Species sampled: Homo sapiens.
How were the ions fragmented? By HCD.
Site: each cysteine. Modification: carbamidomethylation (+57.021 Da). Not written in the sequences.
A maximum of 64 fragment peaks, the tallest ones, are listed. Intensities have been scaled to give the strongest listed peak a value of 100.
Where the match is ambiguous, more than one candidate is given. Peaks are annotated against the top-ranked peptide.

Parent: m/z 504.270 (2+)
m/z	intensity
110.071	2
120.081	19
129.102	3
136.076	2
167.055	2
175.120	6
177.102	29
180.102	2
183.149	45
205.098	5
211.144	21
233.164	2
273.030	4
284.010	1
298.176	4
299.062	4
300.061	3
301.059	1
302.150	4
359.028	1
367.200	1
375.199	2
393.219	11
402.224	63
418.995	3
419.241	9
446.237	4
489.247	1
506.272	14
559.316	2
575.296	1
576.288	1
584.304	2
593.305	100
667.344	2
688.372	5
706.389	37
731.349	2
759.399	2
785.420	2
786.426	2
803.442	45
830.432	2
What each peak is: y1 +R (175.120); y3 +PF (419.241); y4 +S (506.272); y5 +S (593.305); y6 +L (706.389); y7 +P (803.442); y7^2 (402.224); b2 +GF (205.098); b3 +P (302.150); y4-17 (489.247); y5-18 (575.296); y6-18 (688.372); y7-18^2 (393.219); a2 (177.102); internal-PL-28 (183.149); internal-PL (211.144); internal-PLS (298.176); immonium F (120.081)
Proposed peptide: GFPLSSPFR
Assignment confidence: 0.99
Chemical formula: C48H70N12O12 | Share of listed intensity explained: 89% | Protein: Trafficking protein particle complex subunit 9 (TRAPPC9, Q96Q05) | Neutral mass: 1006.525 Da | Residues the ladder does not order: G1-F2, P7-F8